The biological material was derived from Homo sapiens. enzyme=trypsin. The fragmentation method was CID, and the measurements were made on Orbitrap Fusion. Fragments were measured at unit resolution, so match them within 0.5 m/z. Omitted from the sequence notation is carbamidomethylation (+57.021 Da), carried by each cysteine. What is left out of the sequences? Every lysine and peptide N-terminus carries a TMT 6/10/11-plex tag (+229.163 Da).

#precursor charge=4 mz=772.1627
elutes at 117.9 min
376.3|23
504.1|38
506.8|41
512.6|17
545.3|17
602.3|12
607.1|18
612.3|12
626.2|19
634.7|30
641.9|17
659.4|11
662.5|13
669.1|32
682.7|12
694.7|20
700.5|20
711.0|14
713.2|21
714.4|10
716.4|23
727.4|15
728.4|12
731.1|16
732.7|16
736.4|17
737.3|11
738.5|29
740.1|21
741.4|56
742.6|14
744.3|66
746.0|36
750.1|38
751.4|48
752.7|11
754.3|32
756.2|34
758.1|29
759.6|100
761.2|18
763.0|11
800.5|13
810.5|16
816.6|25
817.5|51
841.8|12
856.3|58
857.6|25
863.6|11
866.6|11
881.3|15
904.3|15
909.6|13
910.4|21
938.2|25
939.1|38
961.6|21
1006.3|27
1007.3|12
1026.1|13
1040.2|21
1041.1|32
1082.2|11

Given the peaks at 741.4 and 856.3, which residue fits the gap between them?
Gap 114.9: aspartate (D), residue mass 115.0.

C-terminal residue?
That is lysine (K).

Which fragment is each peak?
y10^2 (759.6) | y17^3 (744.3) | b6 (856.3) | b5 (741.4) | y11^2 (817.5) | y7 (1006.3) | y1 (376.3) | b12^2 (727.4) | b5 13C (742.6) | y6 (909.6) | y7 13C (1007.3) | b4 (612.3)

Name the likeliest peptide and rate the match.
GVLLEDPEQGGEDPGKPSDAM(ox)LK (99%)

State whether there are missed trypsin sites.
Missed sites: 0.